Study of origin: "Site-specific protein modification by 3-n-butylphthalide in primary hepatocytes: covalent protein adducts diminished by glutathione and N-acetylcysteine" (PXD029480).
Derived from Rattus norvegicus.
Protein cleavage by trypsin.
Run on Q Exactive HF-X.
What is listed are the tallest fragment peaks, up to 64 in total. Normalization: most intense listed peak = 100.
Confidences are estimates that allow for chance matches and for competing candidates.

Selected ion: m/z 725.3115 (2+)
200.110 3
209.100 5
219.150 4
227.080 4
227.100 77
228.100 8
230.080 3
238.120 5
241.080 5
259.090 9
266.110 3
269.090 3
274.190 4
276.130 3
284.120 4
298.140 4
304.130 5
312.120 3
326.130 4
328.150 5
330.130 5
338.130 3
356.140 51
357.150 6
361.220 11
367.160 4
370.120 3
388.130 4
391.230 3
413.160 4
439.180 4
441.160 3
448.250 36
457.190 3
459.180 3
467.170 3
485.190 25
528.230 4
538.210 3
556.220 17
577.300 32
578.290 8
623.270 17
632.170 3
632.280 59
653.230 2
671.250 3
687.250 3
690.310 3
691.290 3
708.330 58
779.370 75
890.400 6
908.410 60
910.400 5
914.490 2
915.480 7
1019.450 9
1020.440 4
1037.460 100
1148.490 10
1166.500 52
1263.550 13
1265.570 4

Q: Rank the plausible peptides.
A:
* DAPEEEAMESSVR (confident, 99%)

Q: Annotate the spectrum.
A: y9 at 1037.460, internal PE at 227.100, y7 at 779.370, y8 at 908.410, y11++ at 632.280, y6 at 708.330, y10 at 1166.500, y4 at 448.250, y5 at 577.300, internal PEEE at 485.190, y11-H2O++ at 623.270, internal PEEEA at 556.220, y11 at 1263.550, y3 at 361.220, y10-H2O at 1148.490, y9-H2O at 1019.450, internal EE at 259.090, y8-H2O at 890.400, internal EEA at 330.130, internal EE-H2O at 241.080, y9-NH3 at 1020.440, b3 at 284.120, internal APE at 298.140, b4 at 413.160, y2 at 274.190, b3-H2O at 266.110, b6 at 671.250, internal EEA-H2O at 312.120, b6-H2O at 653.230

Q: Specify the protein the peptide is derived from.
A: Polymeric immunoglobulin receptor (Pigr, P15083), residues 585 to 597.

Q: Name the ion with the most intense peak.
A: For m/z 1037.460, the assignment is y9: the last 9 residues (EEAMESSVR), charge 1+.

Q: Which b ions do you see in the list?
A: b3, b4 and b6.